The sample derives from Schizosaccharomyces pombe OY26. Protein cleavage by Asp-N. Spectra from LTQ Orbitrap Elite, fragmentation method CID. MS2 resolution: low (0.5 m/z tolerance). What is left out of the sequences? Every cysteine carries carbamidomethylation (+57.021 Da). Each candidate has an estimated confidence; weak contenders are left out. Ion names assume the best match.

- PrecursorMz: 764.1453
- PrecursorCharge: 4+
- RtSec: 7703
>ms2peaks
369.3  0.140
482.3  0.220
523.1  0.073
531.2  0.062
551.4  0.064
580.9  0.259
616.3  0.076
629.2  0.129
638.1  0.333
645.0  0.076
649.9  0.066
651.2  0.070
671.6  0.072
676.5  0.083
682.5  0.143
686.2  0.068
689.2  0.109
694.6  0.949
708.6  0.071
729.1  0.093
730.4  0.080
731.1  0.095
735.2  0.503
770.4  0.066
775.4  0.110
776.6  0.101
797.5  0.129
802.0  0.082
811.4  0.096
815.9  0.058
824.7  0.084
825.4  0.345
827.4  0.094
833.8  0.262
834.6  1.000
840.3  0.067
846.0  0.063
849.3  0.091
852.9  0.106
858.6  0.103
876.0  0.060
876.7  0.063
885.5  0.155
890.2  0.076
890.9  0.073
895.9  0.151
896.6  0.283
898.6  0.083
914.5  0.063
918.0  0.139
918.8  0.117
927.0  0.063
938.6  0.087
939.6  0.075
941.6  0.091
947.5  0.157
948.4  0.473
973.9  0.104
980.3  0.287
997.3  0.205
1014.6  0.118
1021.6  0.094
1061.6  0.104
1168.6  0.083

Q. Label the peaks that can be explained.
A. 369.3 -> y3, 482.3 -> y4, 682.5 -> y6, 797.5 -> y7, 898.6 -> y8, 947.5 -> y17(2+), 997.3 -> y18(2+), 827.4 -> b8, 914.5 -> b9, 1061.6 -> b10, 531.2 -> b10(2+), 580.9 -> b11(2+), 638.1 -> b12(2+), 694.6 -> b13(2+), 849.3 -> b16(2+), 896.6 -> b9-H2O

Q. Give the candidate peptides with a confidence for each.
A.
1. DAQAIKEASFVNIPVIALCDTDSILNHV	secure

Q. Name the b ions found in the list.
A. b8, b9, b10, b11, b12, b13 and b16.

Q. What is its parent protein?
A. Small ribosomal subunit protein uS2A (rps001, Q9Y7L8), residues 132 to 159 (not unique: other genes encoding it, 1).

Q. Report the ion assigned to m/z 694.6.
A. The signal at m/z 694.6 corresponds to b13(2+), namely the first 13 residues (DAQAIKEASFVNI), charge 2+.